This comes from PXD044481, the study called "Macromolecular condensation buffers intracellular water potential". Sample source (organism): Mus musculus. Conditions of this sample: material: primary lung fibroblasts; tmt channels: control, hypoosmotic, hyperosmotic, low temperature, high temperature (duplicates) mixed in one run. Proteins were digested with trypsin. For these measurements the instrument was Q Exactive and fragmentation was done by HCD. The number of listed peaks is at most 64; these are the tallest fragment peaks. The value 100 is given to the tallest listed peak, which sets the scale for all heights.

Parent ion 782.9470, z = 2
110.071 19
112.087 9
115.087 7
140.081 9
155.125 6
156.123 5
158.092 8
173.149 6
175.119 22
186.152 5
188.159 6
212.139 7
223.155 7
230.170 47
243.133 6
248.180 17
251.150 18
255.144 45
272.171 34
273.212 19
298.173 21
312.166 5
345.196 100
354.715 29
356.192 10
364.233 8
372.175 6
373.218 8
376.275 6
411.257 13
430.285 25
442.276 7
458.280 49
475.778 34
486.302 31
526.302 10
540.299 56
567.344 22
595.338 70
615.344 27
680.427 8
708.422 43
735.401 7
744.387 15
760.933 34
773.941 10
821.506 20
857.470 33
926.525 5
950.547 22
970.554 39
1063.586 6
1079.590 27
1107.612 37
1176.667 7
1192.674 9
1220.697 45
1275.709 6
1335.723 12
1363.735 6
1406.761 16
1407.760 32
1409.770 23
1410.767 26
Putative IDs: {"(+229.16)-DLHLLEEITPR": 0.99}
Modified residues: a TMT 6/10/11-plex tag on the N-terminus
Molecular formula: C67[13C]4H118N17[15N]O21
Explained intensity: 75%
Cleavages seen: 10 of 10
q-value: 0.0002
Measured neutral mass: 1563.879 Da
Labelled peaks: {"175.119": "y1", "272.171": "y2", "373.218": "y3", "486.302": "y4", "615.344": "y5", "744.387": "y6", "857.470": "y7", "970.554": "y8", "1107.612": "y9", "1220.697": "y10", "345.196": "b1", "458.280": "b2", "595.338": "b3", "708.422": "b4", "821.506": "b5", "411.257": "b5++", "950.547": "b6", "475.778": "b6++", "1079.590": "b7", "540.299": "b7++", "1192.674": "b8", "158.092": "y1-NH3", "255.144": "y2-NH3", "356.192": "y3-NH3", "1275.709": "b9-H2O", "430.285": "a2", "567.344": "a3", "680.427": "a4", "773.941": "prec-H2O++", "223.155": "internal LH-CO", "243.133": "internal LE", "251.150": "internal LH", "364.233": "internal LHL", "372.175": "internal LEE", "110.071": "Imm-H", "112.087": "Imm-R-NH3", "230.170": "tag ion"}